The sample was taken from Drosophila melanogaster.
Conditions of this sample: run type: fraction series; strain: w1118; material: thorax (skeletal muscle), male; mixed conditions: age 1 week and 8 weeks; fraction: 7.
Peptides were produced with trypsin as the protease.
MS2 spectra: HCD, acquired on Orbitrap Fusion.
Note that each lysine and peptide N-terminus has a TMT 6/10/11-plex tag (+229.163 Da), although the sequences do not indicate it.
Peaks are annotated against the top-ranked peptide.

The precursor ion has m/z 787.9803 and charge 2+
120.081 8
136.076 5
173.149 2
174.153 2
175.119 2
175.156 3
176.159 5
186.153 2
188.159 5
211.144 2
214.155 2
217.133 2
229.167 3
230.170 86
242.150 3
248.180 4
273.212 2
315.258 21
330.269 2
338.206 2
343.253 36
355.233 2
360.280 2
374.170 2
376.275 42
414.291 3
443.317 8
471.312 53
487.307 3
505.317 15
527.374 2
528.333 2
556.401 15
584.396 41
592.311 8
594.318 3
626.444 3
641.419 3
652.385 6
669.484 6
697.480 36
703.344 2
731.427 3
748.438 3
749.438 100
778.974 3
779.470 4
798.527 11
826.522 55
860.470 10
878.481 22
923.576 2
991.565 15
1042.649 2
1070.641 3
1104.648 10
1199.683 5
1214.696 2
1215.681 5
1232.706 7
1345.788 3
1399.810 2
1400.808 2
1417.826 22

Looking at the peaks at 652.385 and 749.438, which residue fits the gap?
Difference 97.053, in line with proline (P) (residue mass 97.053).

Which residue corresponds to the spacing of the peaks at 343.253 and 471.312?
Subtraction gives 128.059, which matches the residue mass of glutamine (Q) (128.059).

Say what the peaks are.
376.275: y1 | 505.317: y2 | 652.385: y3 | 749.438: y4 | 878.481: y5 | 991.565: y6 | 1104.648: y7 | 1232.706: y8 | 343.253: b1 | 471.312: b2 | 584.396: b3 | 697.480: b4 | 826.522: b5 | 923.576: b6 | 1070.641: b7 | 1199.683: b8 | 487.307: y2-H2O | 731.427: y4-H2O | 860.470: y5-H2O | 1214.696: y8-H2O | 1215.681: y8-NH3 | 315.258: a1 | 443.317: a2 | 556.401: a3 | 669.484: a4 | 798.527: a5 | 1042.649: a7 | 778.974: parent-H2O^2+ | 779.470: parent-NH3^2+ | 214.155: QL-CO internal | 242.150: QL internal | 355.233: QLL internal | 374.170: EPF internal | 120.081: Imm-F | 230.170: tag ion

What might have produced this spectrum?
  LQLLEPFEK (prob. 99%)